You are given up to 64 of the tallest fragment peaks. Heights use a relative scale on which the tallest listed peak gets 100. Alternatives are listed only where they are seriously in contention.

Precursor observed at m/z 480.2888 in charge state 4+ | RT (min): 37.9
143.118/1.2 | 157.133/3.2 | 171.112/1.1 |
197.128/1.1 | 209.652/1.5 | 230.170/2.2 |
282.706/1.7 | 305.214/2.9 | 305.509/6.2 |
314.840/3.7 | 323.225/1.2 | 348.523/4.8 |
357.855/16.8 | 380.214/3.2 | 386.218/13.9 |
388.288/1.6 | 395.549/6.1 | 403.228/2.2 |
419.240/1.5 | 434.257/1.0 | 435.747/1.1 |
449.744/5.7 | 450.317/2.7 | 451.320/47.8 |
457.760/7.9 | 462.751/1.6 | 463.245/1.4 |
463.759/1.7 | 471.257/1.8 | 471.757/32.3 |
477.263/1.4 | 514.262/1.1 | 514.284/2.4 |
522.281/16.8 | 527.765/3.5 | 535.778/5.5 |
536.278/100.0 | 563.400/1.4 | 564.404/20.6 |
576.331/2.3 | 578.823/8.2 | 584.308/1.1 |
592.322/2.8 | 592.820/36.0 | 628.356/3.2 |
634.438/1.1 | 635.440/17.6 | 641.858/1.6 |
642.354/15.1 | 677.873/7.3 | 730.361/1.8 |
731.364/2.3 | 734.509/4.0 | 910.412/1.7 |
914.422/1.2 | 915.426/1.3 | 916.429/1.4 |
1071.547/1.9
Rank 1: [TMTpro]-NRETHEIVALK[TMTpro] (99%)
PTMs: a TMTpro tag on the N-terminus and a TMTpro tag on K11 | Chemical formula: C72[13C]14H146N20[15N]4O24 | Monoisotopic mass: 1917.1293 Da | Mass error: -1.7 ppm | Explained intensity: 73% | Cleavages seen: 7 of 10 | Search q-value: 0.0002 | Protein: Cyclin-dependent kinase 5 (CDK5, Q00535) | Organism: Homo sapiens
Marked peaks:
143.118/1.2 VA-CO internal | 157.133/3.2 unknown | 171.112/1.1 VA internal |
197.128/1.1 unknown | 209.652/1.5 unknown | 230.170/2.2 unknown |
282.706/1.7 y2++ | 305.214/2.9 cleaved tag | 305.509/6.2 unknown |
314.840/3.7 b5+++ | 323.225/1.2 unknown | 348.523/4.8 unknown |
357.855/16.8 b6+++ | 380.214/3.2 unknown | 386.218/13.9 unknown |
388.288/1.6 unknown | 395.549/6.1 b7+++ | 403.228/2.2 b4++ |
419.240/1.5 unknown | 434.257/1.0 unknown | 435.747/1.1 unknown |
449.744/5.7 unknown | 450.317/2.7 unknown | 451.320/47.8 y1 |
457.760/7.9 unknown | 462.751/1.6 b5-H2O++ | 463.245/1.4 b5-NH3++ |
463.759/1.7 unknown | 471.257/1.8 unknown | 471.757/32.3 b5++ |
477.263/1.4 unknown | 514.262/1.1 unknown | 514.284/2.4 unknown |
522.281/16.8 unknown | 527.765/3.5 b6-NH3++ | 535.778/5.5 unknown |
536.278/100.0 b6++ | 563.400/1.4 unknown | 564.404/20.6 y2 |
576.331/2.3 unknown | 578.823/8.2 unknown | 584.308/1.1 b7-NH3++ |
592.322/2.8 unknown | 592.820/36.0 b7++ | 628.356/3.2 unknown |
634.438/1.1 unknown | 635.440/17.6 y3 | 641.858/1.6 unknown |
642.354/15.1 b8++ | 677.873/7.3 b9++ | 730.361/1.8 unknown |
731.364/2.3 unknown | 734.509/4.0 y4 | 910.412/1.7 unknown |
914.422/1.2 unknown | 915.426/1.3 unknown | 916.429/1.4 unknown |
1071.547/1.9 b6

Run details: Material from Homo sapiens was analysed. Recorded for this sample: strain: SK-N-BE(2)C; material: cells; medium: DMEM with 10% fetal bovine serum; mixed conditions: Regorafenib vs DMSO vehicle, DHODH shRNA knockdown vs LacZ control; fraction: fraction 7. The protease used was trypsin. Note that the data were acquired on Orbitrap Fusion Lumos with HCD fragmentation.